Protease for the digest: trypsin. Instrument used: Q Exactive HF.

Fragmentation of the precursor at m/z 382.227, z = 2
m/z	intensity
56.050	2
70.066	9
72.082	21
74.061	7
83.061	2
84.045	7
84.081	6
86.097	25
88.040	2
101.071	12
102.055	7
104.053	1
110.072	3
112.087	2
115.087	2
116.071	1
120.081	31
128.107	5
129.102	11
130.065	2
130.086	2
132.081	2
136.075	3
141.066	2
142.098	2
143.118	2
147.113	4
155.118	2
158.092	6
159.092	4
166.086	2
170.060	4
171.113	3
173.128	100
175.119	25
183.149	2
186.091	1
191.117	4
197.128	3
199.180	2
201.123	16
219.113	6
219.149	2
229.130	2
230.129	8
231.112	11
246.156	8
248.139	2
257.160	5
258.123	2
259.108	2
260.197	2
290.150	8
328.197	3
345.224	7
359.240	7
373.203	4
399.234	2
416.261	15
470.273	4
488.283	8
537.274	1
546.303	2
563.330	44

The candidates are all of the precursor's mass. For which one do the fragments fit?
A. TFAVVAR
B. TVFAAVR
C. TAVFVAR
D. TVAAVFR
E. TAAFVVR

TVFAAVR, choice B.

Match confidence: good
Annotation:
y1 175.12
y3 345.22
y4 416.26
y5 563.33
b2 201.12
y1-NH3 158.09
y2-NH3 257.16
y3-NH3 328.20
y4-NH3 399.23
y5-NH3 546.30
a1 74.06
a2 173.13
int AV-CO 143.12
int AV 171.11
int FA-CO 191.12
int FA 219.11
int FAA 290.15
imm. V 72.08
imm. R-NH3 112.09
imm. F 120.08